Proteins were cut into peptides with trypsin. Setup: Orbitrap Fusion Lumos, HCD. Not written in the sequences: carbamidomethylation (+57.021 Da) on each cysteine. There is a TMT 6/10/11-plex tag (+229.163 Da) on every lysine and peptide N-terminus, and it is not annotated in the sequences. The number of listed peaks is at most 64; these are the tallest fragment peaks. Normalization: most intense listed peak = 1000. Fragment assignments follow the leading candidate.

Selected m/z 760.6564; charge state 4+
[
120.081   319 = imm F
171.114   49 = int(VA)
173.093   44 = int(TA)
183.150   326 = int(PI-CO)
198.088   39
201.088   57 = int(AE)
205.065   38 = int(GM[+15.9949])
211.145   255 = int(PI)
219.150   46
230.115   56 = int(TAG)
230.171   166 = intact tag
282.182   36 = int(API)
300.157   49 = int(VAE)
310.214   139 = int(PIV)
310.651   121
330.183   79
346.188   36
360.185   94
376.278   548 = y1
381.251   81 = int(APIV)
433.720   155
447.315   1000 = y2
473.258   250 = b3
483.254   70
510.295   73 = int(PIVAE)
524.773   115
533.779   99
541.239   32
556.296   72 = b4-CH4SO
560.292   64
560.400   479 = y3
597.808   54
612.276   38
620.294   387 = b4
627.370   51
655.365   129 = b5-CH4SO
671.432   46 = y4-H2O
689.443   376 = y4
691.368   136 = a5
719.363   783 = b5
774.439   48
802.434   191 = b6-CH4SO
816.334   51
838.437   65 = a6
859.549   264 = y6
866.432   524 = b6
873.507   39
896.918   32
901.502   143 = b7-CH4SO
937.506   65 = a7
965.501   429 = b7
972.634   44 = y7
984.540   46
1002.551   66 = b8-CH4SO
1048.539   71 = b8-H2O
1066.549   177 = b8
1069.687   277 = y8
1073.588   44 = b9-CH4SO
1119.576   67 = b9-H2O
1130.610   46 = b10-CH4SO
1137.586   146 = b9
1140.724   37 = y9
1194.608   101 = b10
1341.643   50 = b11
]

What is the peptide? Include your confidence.
#1 GADM[+15.9949]VFVTAGM[+15.9949]GGGTGTGAAPIVAEIAK	almost certain